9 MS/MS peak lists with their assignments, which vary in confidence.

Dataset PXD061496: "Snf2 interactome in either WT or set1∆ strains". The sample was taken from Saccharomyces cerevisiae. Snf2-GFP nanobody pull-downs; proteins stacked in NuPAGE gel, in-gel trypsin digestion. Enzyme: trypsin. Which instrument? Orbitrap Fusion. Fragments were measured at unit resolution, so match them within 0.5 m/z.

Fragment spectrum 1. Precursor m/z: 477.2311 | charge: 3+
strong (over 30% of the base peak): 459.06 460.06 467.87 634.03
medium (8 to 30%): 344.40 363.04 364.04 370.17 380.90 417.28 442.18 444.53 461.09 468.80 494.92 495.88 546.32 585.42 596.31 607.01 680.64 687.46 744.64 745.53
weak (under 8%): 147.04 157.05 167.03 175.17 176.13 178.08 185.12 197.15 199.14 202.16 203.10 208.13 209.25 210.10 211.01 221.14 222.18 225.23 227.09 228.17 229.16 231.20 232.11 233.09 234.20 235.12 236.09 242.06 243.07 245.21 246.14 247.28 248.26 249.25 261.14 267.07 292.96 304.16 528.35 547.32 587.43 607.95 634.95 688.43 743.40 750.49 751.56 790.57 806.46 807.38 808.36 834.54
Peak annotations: y1 at 147.04; y3^2+ at 231.20; y5 at 687.46; y5^2+ at 344.40; y8^2+ at 585.42; y9^2+ at 634.03; b2 at 261.14; b4 at 596.31; b5 at 743.40; a2 at 233.09; y5 13C at 688.43
Assignment: YPD[Carbamidomethyl]YFPEWKK
Posterior probability: 0.60

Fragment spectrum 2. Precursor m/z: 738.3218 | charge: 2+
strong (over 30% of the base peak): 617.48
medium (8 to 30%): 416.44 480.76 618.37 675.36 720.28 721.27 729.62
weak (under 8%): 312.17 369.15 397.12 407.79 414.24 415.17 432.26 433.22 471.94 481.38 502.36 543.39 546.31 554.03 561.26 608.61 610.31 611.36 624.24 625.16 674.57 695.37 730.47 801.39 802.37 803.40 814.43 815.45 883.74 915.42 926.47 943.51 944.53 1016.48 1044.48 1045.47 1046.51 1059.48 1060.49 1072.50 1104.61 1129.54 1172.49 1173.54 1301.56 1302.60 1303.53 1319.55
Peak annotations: y3 at 432.26; y4 at 561.26; y5 at 675.36; y6^2+ at 416.44; y7^2+ at 480.76; y10^2+ at 617.48; b7 at 801.39; b8 at 915.42; b9 at 1044.48; b10 at 1172.49; b11 at 1301.56; y6-NH3 at 814.43; y7-NH3 at 943.51; y7-H2O^2+ at 471.94; parent-H2O^2+ at 729.62; y3 13C at 433.22; y6-NH3 13C at 815.45; y7-NH3 13C at 944.53; b9 13C at 1045.47; b10 13C at 1173.54; b11 13C at 1302.60
Assignment: [Formyl]-VDSGEERNEQER
Posterior probability: 0.90
Calculated monoisotopic mass: 1474.6284 Da | Precursor mass error: +0.4 ppm | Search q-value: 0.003

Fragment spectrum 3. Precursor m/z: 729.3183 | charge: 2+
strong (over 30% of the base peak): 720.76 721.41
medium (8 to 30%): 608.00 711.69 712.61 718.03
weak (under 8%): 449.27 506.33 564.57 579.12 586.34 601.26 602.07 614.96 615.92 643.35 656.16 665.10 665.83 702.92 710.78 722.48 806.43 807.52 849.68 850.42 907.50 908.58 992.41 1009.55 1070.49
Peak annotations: y4 at 449.27; y5 at 643.35; y6 at 806.43; y7 at 907.50; y10^2+ at 608.00; parent-H2O^2+ at 720.76; y6 13C at 807.52; y7 13C at 908.58
Assignment: QDGSYTYH[Carbamidomethyl]STNK
Posterior probability: 0.70

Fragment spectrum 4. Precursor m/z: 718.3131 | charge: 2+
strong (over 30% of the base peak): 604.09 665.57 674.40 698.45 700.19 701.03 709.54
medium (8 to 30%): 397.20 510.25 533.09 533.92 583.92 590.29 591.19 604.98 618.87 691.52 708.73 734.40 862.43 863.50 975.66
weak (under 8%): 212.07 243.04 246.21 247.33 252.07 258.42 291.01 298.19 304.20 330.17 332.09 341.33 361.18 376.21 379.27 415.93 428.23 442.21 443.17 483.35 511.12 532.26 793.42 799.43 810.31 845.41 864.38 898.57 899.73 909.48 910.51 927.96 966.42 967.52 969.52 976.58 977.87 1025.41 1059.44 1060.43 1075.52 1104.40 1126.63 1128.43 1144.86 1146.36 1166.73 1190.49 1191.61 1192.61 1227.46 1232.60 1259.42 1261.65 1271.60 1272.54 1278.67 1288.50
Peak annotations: y2 at 246.21; y3 at 361.18; y5 at 532.26; y7 at 734.40; y8 at 862.43; y9 at 975.66; b3 at 332.09; b11 at 1190.49; y8-NH3 at 845.41; b7-H2O at 799.43; a12 at 1261.65; parent-H2O^2+ at 709.54; y9 13C at 976.58
Assignment: EDST[Formyl]IQDSNGDVK
Posterior probability: 0.30

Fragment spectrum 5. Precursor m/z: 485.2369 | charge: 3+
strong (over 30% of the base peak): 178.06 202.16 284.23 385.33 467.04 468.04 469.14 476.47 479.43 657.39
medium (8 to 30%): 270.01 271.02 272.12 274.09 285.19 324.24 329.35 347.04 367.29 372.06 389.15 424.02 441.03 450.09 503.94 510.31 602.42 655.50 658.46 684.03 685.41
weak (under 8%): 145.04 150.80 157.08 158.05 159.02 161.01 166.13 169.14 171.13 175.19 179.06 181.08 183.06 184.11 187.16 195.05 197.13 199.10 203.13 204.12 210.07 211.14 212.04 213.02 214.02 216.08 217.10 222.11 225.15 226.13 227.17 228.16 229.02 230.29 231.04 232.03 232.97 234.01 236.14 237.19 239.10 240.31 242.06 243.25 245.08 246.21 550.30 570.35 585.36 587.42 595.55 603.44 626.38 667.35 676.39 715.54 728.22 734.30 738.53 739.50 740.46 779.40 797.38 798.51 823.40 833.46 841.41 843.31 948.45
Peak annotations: y4 at 510.31; y5 at 657.39; y5^2+ at 329.35; y11^2+ at 655.50; y12^2+ at 684.03; b2 at 145.04; b8 at 797.38; y5 13C at 658.46
Assignment: SGTS[Formyl]HDAIFSIYK
Posterior probability: 0.65
Lower-ranked matches: SGT[Formyl]SHDAIFSIYK [0.15]
Positional isomers that this scan does not fully resolve.

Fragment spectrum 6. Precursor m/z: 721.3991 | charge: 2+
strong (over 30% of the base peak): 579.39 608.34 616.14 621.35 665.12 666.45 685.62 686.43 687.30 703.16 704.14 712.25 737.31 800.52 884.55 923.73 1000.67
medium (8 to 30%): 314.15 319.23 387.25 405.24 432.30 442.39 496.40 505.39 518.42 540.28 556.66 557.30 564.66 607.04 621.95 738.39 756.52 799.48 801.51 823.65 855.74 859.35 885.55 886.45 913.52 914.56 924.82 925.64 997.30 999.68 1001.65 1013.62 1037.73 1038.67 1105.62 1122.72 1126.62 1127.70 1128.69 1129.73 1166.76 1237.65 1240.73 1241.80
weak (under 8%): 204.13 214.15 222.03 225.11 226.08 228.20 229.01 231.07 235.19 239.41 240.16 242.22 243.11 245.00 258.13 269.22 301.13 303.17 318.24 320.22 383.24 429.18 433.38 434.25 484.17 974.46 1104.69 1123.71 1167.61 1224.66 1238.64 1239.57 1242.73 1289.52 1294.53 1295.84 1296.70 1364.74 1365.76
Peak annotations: y3 at 405.24; y4 at 518.42; y6 at 686.43; y7 at 800.52; y8 at 913.52; y9 at 1000.67; y10 at 1128.69; y11 at 1241.80; y11^2+ at 621.35; b3 at 314.15; b4 at 442.39; b7 at 756.52; b10 at 1037.73; b11 at 1166.76; b12 at 1295.84; y2-H2O at 258.13; y3-H2O at 387.25; y11-NH3 at 1224.66; parent-H2O^2+ at 712.25; y6 13C at 687.30; y7 13C at 801.51; y8 13C at 914.56; y9 13C at 1001.65; b10 13C at 1038.67; y10 13C at 1129.73; b11 13C at 1167.61; y11 13C at 1242.73; b12 13C at 1296.70
Assignment: SILQSLNPALQ[Deamidated]EK
Posterior probability: 0.99
Calculated monoisotopic mass: 1440.7824 Da | Precursor mass error: +0.9 ppm | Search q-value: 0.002

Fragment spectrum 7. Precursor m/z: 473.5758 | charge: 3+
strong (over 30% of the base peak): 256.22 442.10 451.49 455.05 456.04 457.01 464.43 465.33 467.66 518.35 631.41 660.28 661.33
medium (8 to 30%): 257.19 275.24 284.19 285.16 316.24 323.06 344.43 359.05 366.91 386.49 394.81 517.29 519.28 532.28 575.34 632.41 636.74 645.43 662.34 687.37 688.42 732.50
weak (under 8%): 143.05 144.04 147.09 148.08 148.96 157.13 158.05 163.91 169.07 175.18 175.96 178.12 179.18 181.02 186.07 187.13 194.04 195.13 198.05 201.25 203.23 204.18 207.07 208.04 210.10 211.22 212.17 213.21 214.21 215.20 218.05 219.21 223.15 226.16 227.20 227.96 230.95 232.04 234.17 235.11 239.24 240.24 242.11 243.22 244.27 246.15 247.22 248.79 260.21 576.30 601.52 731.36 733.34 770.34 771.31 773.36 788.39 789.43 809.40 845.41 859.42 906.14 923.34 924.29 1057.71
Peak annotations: y1 at 147.09; y2 at 218.05; y5 at 518.35; y6 at 631.41; y6^2+ at 316.24; y7 at 732.50; y7^2+ at 366.91; b5 at 687.37; b5^2+ at 344.43; b6 at 788.39; b6^2+ at 394.81; b7^2+ at 451.49; b10^2+ at 601.52; y2-NH3 at 201.25; b2-H2O at 240.24; b6-H2O at 770.34; b11^2+ or y11-H2O^2+ at 636.74; parent-H2O^3+ at 467.66; y5 13C at 519.28; y6 13C at 632.41; y7 13C at 733.34
Assignment: KEENE[Carbamidomethyl]TISNVAK
Posterior probability: 0.25
Lower-ranked matches: KEE[Carbamidomethyl]NETISNVAK [0.15]; [Carbamidomethyl]-KEENETISNVAK [0.10]; KE[Carbamidomethyl]ENETISNVAK [0.10]
Positional isomers that this scan does not fully resolve.

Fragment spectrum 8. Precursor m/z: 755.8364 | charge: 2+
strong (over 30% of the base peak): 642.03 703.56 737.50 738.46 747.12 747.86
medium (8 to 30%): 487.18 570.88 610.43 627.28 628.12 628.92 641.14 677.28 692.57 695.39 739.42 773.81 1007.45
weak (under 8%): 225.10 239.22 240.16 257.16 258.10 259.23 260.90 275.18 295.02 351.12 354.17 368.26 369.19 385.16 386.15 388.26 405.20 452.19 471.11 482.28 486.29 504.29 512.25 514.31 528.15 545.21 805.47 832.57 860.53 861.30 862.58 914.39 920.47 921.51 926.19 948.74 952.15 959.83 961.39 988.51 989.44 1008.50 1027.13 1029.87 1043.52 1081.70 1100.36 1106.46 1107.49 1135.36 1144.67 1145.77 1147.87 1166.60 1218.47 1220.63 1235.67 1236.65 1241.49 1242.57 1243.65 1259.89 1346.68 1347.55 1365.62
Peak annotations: y6 at 805.47; y7 at 920.47; y9 at 1106.46; y10 at 1235.67; b3 at 405.20; b2-H2O at 258.10; b3-NH3 at 388.26; b4-NH3 at 487.18; b7-H2O at 860.53; y8 or b8 at 1007.45; parent-H2O^2+ at 747.12; y7 13C at 921.51; y9 13C at 1107.49; y10 13C at 1236.65
Assignment: QFEVSDD[Carbamidomethyl]EKNDK
Posterior probability: 0.45
Lower-ranked matches: QFEVSD[Carbamidomethyl]DEKNDK [0.20]
Positional isomers that this scan does not fully resolve.

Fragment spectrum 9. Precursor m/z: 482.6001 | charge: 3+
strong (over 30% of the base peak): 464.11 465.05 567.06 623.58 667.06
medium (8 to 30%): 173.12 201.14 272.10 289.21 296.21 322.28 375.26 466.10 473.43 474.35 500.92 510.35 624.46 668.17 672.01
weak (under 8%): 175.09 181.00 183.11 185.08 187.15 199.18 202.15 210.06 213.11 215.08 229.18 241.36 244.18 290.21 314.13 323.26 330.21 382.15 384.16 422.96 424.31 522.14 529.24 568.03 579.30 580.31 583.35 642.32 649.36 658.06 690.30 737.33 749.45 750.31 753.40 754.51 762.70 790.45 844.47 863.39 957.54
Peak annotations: y2 at 289.21; y7 at 863.39; y8^2+ at 510.35; y9^2+ at 567.06; y10^2+ at 623.58; y11^2+ at 667.06; b2 at 201.14; b3 at 314.13; b5 at 583.35; b9^2+ at 522.14; b10^2+ at 579.30; y2-NH3 at 272.10; b3-H2O at 296.21; a2 at 173.12
Assignment: ISLLRPSFQN[Deamidated]NR
Posterior probability: 0.70
Lower-ranked matches: ISLLRPSFQ[Deamidated]NNR [0.20]
Positional isomers that this scan does not fully resolve.